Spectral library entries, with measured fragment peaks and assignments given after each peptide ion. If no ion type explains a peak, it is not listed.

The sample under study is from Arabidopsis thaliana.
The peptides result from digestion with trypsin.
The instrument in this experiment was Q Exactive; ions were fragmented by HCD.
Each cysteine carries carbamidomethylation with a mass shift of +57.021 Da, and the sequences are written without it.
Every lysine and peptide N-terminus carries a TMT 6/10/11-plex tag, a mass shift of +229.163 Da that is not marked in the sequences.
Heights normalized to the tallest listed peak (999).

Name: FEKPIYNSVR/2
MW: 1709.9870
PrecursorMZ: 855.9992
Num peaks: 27
158.091 61 y1-17
175.119 533 y1
230.170 839 intact tag
349.242 74 a1
377.238 191 b1
458.234 72 y4-17
475.260 74 y4
506.279 276 b2
537.340 158 b5^2
603.362 276 y8^2
618.872 90 b6^2
638.327 89 y5
667.886 95 y9^2
675.893 209 b7^2
710.399 103 b8-18^2
719.411 203 b8^2
760.432 88 b9-17^2
768.943 161 b9^2
835.542 164 a3
846.989 243 precursor-18^2
847.489 999 precursor-17^2
848.467 622 y7
863.538 315 b3
1073.660 110 b5
1205.708 206 y8
1334.741 160 y9
1350.776 86 b7
Match confidence: 99%

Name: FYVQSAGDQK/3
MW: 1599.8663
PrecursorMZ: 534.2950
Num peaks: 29
136.075 43 Imm-Y
159.076 59 internal SA
173.055 62 internal GD
198.087 145 internal QS-18
216.098 47 internal QS
230.170 346 intact tag
244.092 44 internal DQ
244.157 85 y2-17^2
349.243 40 a1
376.275 609 y1
377.237 213 b1
486.322 42 y2-18
487.307 285 y2-17
504.334 513 y2
512.306 96 a2
540.301 999 b2
611.376 120 a3
619.361 188 y3
639.370 919 b3
658.372 55 y4-18
659.357 58 y4-17
676.382 646 y4
739.432 49 a4
747.420 143 y5
767.428 347 b4
826.461 34 a5
834.451 170 y6
836.449 248 b5-18
854.461 170 b5
Match confidence: 99%

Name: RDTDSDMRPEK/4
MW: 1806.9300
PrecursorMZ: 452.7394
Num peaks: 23
193.638 54 b1^2
230.170 361 intact tag
251.152 170 b2^2
288.147 43 internal MR
301.688 87 y3^2
359.189 381 b4^2
376.274 268 y1
402.705 57 b5^2
445.259 999 y5^2
460.218 976 b6^2
502.768 91 y6^2
505.320 86 y2
525.741 44 b7^2
546.288 253 y7^2
585.319 44 b3-17
595.282 68 b8-17^2
595.781 77 b8-17^2 M+1
602.372 477 y3
603.803 88 y8^2
654.326 62 y9^2
700.347 48 b4-17
717.368 41 b4
919.437 52 b6
Match confidence: 99%

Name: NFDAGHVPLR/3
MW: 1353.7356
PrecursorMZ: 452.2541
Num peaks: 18
120.081 70 Imm-F
158.092 72 y1-17
175.119 524 y1
230.170 945 intact tag
266.124 88 internal AGH
271.176 75 y2-17
311.195 90 y5^2
344.213 212 b1
368.232 240 y3-17
385.255 999 y3
436.218 74 b6^2
463.287 80 a2
484.324 452 y4
491.282 213 b2
606.309 715 b3
677.346 271 b4
706.371 74 a5
734.365 894 b5
Match confidence: 99%